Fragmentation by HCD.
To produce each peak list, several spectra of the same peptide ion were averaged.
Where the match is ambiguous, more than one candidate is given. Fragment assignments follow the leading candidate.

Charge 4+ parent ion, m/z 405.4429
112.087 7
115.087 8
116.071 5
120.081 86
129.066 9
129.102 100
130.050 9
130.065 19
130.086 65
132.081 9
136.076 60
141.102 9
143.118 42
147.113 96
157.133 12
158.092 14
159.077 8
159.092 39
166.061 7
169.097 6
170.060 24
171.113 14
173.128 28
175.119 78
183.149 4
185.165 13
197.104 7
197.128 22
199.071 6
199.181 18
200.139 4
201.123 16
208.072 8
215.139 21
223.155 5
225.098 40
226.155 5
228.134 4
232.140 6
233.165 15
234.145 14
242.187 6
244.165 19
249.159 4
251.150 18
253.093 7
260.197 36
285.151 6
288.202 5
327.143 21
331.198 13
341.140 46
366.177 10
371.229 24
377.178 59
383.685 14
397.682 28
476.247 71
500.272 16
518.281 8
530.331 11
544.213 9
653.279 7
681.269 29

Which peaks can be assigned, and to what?
147.113: y1 +K, 260.197: y2 +L, 518.281: y4 +EE, 383.685: y13^4+, 225.098: b2 +SH, 544.213: b5 +GFD, 681.269: b6 +H, 341.140: b6^2+, 397.682: b7^2+ +L, 129.102: y1-18, 130.086: y1-17, 242.187: y2-18, 371.229: y3-18, 500.272: y4-18, 197.104: a2, 653.279: a6, 366.177: int DHL, 120.081: imm. F, 136.076: imm. Y

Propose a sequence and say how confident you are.
SHGFDHLYGSEELK
Estimated confidence: 99%